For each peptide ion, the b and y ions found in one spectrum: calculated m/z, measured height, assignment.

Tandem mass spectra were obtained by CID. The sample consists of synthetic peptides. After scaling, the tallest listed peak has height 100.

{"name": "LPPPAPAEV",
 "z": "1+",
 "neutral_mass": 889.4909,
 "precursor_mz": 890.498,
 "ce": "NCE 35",
 "x": [415.219, 476.287, 486.256, 583.309, 644.377, 680.361, 773.419, 777.414],
 "int": [6, 12, 2, 4, 4, 100, 10, 27],
 "annotation": ["y4", "b5", "y5", "y6", "b7", "y7", "b8", "y8"]}

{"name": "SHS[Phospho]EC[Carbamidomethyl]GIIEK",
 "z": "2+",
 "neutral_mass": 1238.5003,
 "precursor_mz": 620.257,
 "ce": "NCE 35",
 "x": [225.098, 276.155, 369.599, 389.239, 392.097, 424.713, 502.324, 508.212, 521.139, 559.345, 576.741, 681.170, 719.376, 738.191, 848.418, 851.275, 964.359, 1015.417, 1093.402],
 "int": [76, 37, 1, 53, 5, 4, 7, 1, 8, 31, 30, 13, 40, 5, 66, 44, 36, 100, 28],
 "annotation": ["b2", "y2", "b6++", "y3", "b3", "y7++", "y4", "y8++", "b4", "y5", "y9++", "b5", "y6", "b6", "y7", "b7", "b8", "y8", "b9"]}

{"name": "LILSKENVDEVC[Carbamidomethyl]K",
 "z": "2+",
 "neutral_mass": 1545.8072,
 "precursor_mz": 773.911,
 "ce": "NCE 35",
 "x": [227.175, 307.143, 340.259, 342.718, 399.740, 406.212, 427.292, 506.787, 535.254, 555.386, 560.769, 571.309, 604.285, 620.843, 650.281, 660.827, 684.429, 717.369, 749.350, 798.472, 863.393, 897.540, 1012.567, 1120.530, 1141.610, 1207.562, 1240.678, 1320.646, 1400.709],
 "int": [4, 17, 6, 1, 2, 14, 5, 2, 32, 4, 12, 2, 43, 3, 30, 100, 4, 68, 29, 9, 1, 20, 24, 15, 9, 29, 18, 15, 16],
 "annotation": ["b2", "y2", "b3", "b6++", "b7++", "y3", "b4", "b9++", "y4", "b5", "y9++", "b10++", "y10++", "b11++", "y5", "y11++", "b6", "y12++", "y6", "b7", "y7", "b8", "b9", "y9", "b10", "y10", "b11", "y11", "b12"]}

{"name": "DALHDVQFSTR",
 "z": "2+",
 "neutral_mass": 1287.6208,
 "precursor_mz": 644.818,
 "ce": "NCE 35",
 "x": [276.167, 300.155, 363.199, 437.214, 495.244, 510.267, 552.241, 587.304, 638.326, 651.310, 737.394, 779.368, 852.421, 926.437, 989.480, 1013.469, 1102.564, 1114.516],
 "int": [3, 6, 4, 15, 100, 13, 41, 29, 14, 6, 25, 8, 60, 5, 24, 3, 1, 2],
 "annotation": ["y2", "b3", "y3", "b4", "y8++", "y4", "b5", "y10++", "y5", "b6", "y6", "b7", "y7", "b8", "y8", "b9", "y9", "b10"]}

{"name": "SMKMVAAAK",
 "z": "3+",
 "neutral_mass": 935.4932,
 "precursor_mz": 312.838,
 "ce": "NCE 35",
 "x": [145.097, 147.113, 180.616, 218.150, 219.080, 230.150, 239.611, 289.187, 295.670, 324.664, 347.175, 360.224, 425.238, 459.293, 478.215, 577.284],
 "int": [3, 6, 19, 10, 8, 5, 6, 62, 14, 10, 3, 100, 15, 8, 18, 12],
 "annotation": ["y3++", "y1", "y4++", "y2", "b2", "y5++", "b4++", "y3", "y6++", "b6++", "b3", "y4", "y8++", "y5", "b4", "b5"]}

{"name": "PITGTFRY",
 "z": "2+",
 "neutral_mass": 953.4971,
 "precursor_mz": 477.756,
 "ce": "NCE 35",
 "x": [182.081, 211.144, 312.192, 338.182, 369.213, 387.219, 470.261, 485.251, 586.298, 643.320, 744.367, 857.452],
 "int": [2, 21, 8, 1, 2, 8, 2, 3, 4, 18, 100, 4],
 "annotation": ["y1", "b2", "b3", "y2", "b4", "b7++", "b5", "y3", "y4", "y5", "y6", "y7"]}

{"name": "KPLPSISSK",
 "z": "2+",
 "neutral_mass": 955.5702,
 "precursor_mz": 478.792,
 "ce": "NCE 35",
 "x": [147.113, 226.155, 234.145, 309.676, 321.177, 339.239, 366.219, 405.740, 414.745, 434.261, 436.292, 521.293, 618.346, 636.408, 723.440, 731.430, 810.472, 828.483],
 "int": [1, 7, 3, 3, 20, 10, 4, 2, 19, 3, 3, 2, 65, 5, 6, 24, 12, 100],
 "annotation": ["y1", "b2", "y2", "y6++", "y3", "b3", "y7++", "b8++", "y8++", "y4", "b4", "y5", "y6", "b6", "b7", "y7", "b8", "y8"]}

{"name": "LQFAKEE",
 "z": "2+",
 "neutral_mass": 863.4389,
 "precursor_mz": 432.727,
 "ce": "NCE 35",
 "x": [242.150, 277.103, 359.200, 376.185, 389.218, 405.198, 460.255, 476.235, 623.304, 717.393, 751.362],
 "int": [45, 2, 3, 4, 8, 3, 1, 13, 100, 3, 2],
 "annotation": ["b2", "y2", "b6++", "y6++", "b3", "y3", "b4", "y4", "y5", "b6", "y6"]}

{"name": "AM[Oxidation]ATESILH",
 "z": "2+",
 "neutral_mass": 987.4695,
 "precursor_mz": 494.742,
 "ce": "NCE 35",
 "x": [156.077, 219.080, 269.161, 290.117, 382.245, 391.165, 459.223, 469.277, 520.207, 598.320, 607.239, 699.367, 770.404, 833.407],
 "int": [5, 25, 4, 17, 4, 7, 18, 15, 4, 16, 1, 31, 100, 1],
 "annotation": ["y1", "b2", "y2", "b3", "y3", "b4", "y8++", "y4", "b5", "y5", "b6", "y6", "y7", "b8"]}

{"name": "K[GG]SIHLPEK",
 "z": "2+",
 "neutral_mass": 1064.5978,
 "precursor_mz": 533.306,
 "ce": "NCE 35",
 "x": [276.155, 312.179, 330.177, 373.208, 395.732, 412.237, 443.261, 460.253, 486.292, 580.320, 623.351, 693.404, 736.435, 790.457, 823.467, 919.500],
 "int": [5, 2, 5, 100, 2, 2, 14, 7, 36, 23, 22, 98, 19, 15, 11, 26],
 "annotation": ["y2", "y5++", "b2", "y3", "b6++", "y7++", "b3", "b7++", "y4", "b4", "y5", "b5", "y6", "b6", "y7", "b7"]}

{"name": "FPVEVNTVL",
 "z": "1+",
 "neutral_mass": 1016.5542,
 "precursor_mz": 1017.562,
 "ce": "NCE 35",
 "x": [344.197, 473.239, 545.329, 572.308, 674.372, 686.351, 787.398, 870.493, 886.467],
 "int": [2, 17, 1, 32, 2, 25, 31, 5, 100],
 "annotation": ["b3", "b4", "y5", "b5", "y6", "b6", "b7", "y8", "b8"]}

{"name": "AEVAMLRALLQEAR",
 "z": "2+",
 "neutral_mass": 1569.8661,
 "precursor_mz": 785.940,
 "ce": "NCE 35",
 "x": [246.156, 300.155, 371.193, 375.199, 478.785, 502.233, 503.257, 535.327, 600.848, 615.317, 616.341, 636.366, 663.366, 685.900, 698.884, 729.425, 750.422, 771.418, 800.462, 842.455, 955.539, 956.564, 1068.623, 1069.648, 1196.682, 1325.725, 1396.762],
 "int": [16, 4, 4, 2, 1, 2, 5, 2, 3, 2, 10, 3, 1, 100, 1, 11, 2, 9, 22, 4, 12, 5, 13, 7, 11, 45, 10],
 "annotation": ["y2", "b3", "b4", "y3", "y8++", "b5", "y4", "y9++", "y10++", "b6", "y5", "y11++", "b12++", "y12++", "b13++", "y6", "y13++", "b7", "y7", "b8", "b9", "y8", "b10", "y9", "b11", "b12", "b13"]}

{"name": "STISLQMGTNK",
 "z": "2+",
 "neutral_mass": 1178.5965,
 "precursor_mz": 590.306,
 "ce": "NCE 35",
 "x": [189.087, 261.156, 302.171, 362.203, 389.203, 419.225, 496.266, 502.287, 546.790, 550.265, 630.346, 678.324, 761.386, 791.408, 818.408, 878.440, 919.455, 991.524, 1033.498],
 "int": [6, 7, 7, 26, 13, 48, 98, 17, 6, 57, 19, 80, 22, 37, 11, 100, 9, 31, 7],
 "annotation": ["b2", "y2", "b3", "y3", "b4", "y4", "y9++", "b5", "y10++", "y5", "b6", "y6", "b7", "y7", "b8", "y8", "b9", "y9", "b10"]}

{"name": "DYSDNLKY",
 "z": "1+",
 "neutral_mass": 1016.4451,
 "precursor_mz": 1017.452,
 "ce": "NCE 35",
 "x": [310.176, 366.130, 423.260, 481.157, 537.303, 595.199, 652.330, 708.284, 739.362, 836.378, 902.425],
 "int": [6, 4, 5, 3, 15, 15, 6, 100, 16, 9, 57],
 "annotation": ["y2", "b3", "y3", "b4", "y4", "b5", "y5", "b6", "y6", "b7", "y7"]}